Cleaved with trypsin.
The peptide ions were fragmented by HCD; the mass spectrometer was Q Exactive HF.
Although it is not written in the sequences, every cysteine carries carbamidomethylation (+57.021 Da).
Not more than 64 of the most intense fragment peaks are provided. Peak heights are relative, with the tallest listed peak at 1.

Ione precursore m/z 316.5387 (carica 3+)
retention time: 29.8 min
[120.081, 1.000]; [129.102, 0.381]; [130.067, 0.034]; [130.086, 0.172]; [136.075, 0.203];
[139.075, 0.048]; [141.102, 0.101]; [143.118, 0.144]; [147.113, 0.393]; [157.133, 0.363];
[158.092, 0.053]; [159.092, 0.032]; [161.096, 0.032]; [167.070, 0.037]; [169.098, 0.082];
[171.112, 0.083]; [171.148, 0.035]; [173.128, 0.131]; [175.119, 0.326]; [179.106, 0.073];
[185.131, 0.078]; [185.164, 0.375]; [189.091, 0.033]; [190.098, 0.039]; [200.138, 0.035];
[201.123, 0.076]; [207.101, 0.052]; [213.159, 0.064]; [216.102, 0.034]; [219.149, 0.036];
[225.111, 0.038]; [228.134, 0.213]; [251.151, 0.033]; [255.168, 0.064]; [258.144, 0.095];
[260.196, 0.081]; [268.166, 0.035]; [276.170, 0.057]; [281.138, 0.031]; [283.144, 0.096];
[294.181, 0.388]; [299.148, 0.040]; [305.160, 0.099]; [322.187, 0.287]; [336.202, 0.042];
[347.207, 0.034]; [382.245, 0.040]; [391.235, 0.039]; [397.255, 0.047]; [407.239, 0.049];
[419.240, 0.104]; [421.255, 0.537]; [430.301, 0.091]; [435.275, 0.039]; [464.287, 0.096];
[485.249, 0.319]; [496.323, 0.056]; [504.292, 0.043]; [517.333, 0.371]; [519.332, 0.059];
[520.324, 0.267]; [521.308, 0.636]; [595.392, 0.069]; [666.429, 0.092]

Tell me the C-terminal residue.
K, that is, lysine.

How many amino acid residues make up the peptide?
Peptide length = 9 residues.

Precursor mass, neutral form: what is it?
The m/z less the proton mass (1.00728), all multiplied by 3, is 946.594 Da.

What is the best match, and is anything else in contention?
ALPAVVHIK, 0.99

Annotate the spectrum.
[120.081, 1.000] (n/a); [129.102, 0.381] (y_1-H2O+); [130.067, 0.034] (n/a); [130.086, 0.172] (y_1-NH3+); [136.075, 0.203] (n/a);
[139.075, 0.048] (n/a); [141.102, 0.101] (n/a); [143.118, 0.144] (n/a); [147.113, 0.393] (y_1+); [157.133, 0.363] (a_2+);
[158.092, 0.053] (n/a); [159.092, 0.032] (n/a); [161.096, 0.032] (n/a); [167.070, 0.037] (n/a); [169.098, 0.082] (n/a);
[171.112, 0.083] (n/a); [171.148, 0.035] (n/a); [173.128, 0.131] (n/a); [175.119, 0.326] (n/a); [179.106, 0.073] (n/a);
[185.131, 0.078] (b_2+); [185.164, 0.375] (n/a); [189.091, 0.033] (n/a); [190.098, 0.039] (n/a); [200.138, 0.035] (n/a);
[201.123, 0.076] (n/a); [207.101, 0.052] (n/a); [213.159, 0.064] (n/a); [216.102, 0.034] (n/a); [219.149, 0.036] (n/a);
[225.111, 0.038] (n/a); [228.134, 0.213] (n/a); [251.151, 0.033] (n/a); [255.168, 0.064] (n/a); [258.144, 0.095] (n/a);
[260.196, 0.081] (y_2+); [268.166, 0.035] (n/a); [276.170, 0.057] (n/a); [281.138, 0.031] (n/a); [283.144, 0.096] (n/a);
[294.181, 0.388] (n/a); [299.148, 0.040] (n/a); [305.160, 0.099] (n/a); [322.187, 0.287] (n/a); [336.202, 0.042] (n/a);
[347.207, 0.034] (n/a); [382.245, 0.040] (y_7++); [391.235, 0.039] (n/a); [397.255, 0.047] (y_3+); [407.239, 0.049] (n/a);
[419.240, 0.104] (n/a); [421.255, 0.537] (n/a); [430.301, 0.091] (n/a); [435.275, 0.039] (n/a); [464.287, 0.096] (n/a);
[485.249, 0.319] (n/a); [496.323, 0.056] (y_4+); [504.292, 0.043] (n/a); [517.333, 0.371] (n/a); [519.332, 0.059] (n/a);
[520.324, 0.267] (n/a); [521.308, 0.636] (n/a); [595.392, 0.069] (y_5+); [666.429, 0.092] (y_6+)

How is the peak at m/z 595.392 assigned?
You are looking at y_5+ at m/z 595.392, which corresponds to the last 5 residues (VVHIK), charge 1+.

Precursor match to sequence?
Theoretical m/z = 316.5394, thus error = -2.2 ppm.

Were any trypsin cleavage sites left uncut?
Zero.